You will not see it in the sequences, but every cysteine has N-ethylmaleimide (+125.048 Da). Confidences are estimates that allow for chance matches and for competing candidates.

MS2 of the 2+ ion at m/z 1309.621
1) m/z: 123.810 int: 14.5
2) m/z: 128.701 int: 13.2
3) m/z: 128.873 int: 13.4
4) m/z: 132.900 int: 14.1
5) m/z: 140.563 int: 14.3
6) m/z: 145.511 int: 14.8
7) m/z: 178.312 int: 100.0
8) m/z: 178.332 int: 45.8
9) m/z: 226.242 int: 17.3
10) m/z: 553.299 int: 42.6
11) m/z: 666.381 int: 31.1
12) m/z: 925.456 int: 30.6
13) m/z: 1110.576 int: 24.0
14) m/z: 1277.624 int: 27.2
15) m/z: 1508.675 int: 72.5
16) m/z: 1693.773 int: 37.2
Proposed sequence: LPDQVIMQGQPEQGQGM[+15.9949]TDFNRL
Certainty: weak
Neutral mass: 2617.227 Da
What each peak is:
b5	553.299
b6	666.381
b10	1110.576
precursor-CH4SO 2+	1277.624
y13	1508.675
y15	1693.773

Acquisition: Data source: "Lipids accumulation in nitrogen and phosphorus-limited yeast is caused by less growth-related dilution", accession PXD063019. The study's record names Yarrowia lipolytica and Rhodotorula toruloides. The proteins had been digested by trypsin. Dissociation method: HCD.